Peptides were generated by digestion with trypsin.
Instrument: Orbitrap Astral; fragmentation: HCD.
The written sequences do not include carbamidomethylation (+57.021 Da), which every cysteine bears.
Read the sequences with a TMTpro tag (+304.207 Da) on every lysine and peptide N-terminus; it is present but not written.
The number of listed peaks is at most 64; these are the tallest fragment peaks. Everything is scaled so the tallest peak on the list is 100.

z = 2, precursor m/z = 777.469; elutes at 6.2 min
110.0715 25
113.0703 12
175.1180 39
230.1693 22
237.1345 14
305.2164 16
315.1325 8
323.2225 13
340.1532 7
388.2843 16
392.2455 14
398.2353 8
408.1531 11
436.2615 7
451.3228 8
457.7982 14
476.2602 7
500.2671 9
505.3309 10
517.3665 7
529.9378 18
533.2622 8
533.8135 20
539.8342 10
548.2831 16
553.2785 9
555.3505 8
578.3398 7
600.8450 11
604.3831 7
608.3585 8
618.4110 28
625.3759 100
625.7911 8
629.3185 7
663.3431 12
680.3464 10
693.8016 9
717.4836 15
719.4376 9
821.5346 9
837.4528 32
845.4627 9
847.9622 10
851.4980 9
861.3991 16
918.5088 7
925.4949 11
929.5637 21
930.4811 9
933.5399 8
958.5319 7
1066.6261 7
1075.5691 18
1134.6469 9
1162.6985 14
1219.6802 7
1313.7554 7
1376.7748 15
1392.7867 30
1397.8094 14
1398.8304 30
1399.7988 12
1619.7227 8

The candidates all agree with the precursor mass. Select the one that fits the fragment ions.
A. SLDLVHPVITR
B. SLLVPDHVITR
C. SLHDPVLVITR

SLLVPDHVITR, labeled B. How many b and y ions match? 6 for A, 11 for B and 6 for C.

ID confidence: high, 99%
What each peak is:
y5 625.3759
y1 175.1180
y7 837.4528
b3 618.4110
immonium H 110.0715
b6 929.5637
b7++ 533.8135
intact tag 305.2164
b4 717.4836
y10 1162.6985
b1 392.2455
internal-PDHVIT 663.3431
b2 505.3309
y5-NH3 608.3585
b7 1066.6261
y8-H2O 918.5088